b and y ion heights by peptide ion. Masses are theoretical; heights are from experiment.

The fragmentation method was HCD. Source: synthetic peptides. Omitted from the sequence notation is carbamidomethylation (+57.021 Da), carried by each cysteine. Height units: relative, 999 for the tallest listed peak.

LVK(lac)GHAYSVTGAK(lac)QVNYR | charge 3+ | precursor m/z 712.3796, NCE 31
175.119 743 y1
213.160 74 b2
276.150 9 y4(2+)
304.182 31 b5(2+)
338.182 141 y2
339.700 47 b6(2+)
340.180 122 y5(2+)
413.276 60 b3
421.232 144 b7(2+)
440.238 178 y6(2+)
452.225 399 y3
464.748 97 b8(2+)
475.756 100 y7(2+)
504.267 36 y8(2+)
551.294 457 y4
554.791 239 y9(2+)
564.806 5 b10(2+)
593.317 77 b11(2+)
607.356 98 b5
678.393 273 b6
679.352 999 y5
792.923 17 b14(2+)
841.457 149 b7
842.457 111 b15(2+)
879.468 493 y6
899.478 40 b16(2+)
928.489 280 b8
950.505 275 y7
961.990 13 y16(2+)
1007.527 664 y8
1011.524 21 y17(2+)
1027.557 193 b9
1108.575 277 y9
1128.605 28 b10
1256.663 175 b12
1294.675 55 y11
1456.779 26 b13
1457.738 19 y12
1528.775 5 y13
1584.838 11 b14

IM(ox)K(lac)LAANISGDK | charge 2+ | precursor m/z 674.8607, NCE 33
147.113 91 y1
261.127 364 b2
262.140 41 y2
319.161 135 y3
406.193 408 y4
461.243 564 b3
519.277 126 y5
544.801 36 y10(2+)
574.327 55 b4
618.319 138 y11(2+)
633.320 258 y6
704.357 384 y7
775.394 999 y8
830.444 22 b7
888.479 759 y9
943.528 13 b8
1088.595 851 y10
1235.630 29 y11

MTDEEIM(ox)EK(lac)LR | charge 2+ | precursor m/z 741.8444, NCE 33
175.119 703 y1
233.095 511 b2
288.203 593 y2
348.122 271 b3
439.244 69 y6(2+)
477.165 207 b4
488.319 461 y3
606.208 142 b5
617.362 644 y4
764.397 999 y5
877.481 649 y6
1006.524 389 y7
1135.566 275 y8
1250.593 568 y9
1351.641 172 y10

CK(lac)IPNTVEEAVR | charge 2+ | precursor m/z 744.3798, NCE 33
175.119 59 y1
345.224 23 y3
474.267 17 y4
507.764 31 y9(2+)
564.306 11 y10(2+)
603.310 26 y5
702.378 21 y6
803.426 34 y7
917.469 28 y8
1014.521 999 y9
1127.605 166 y10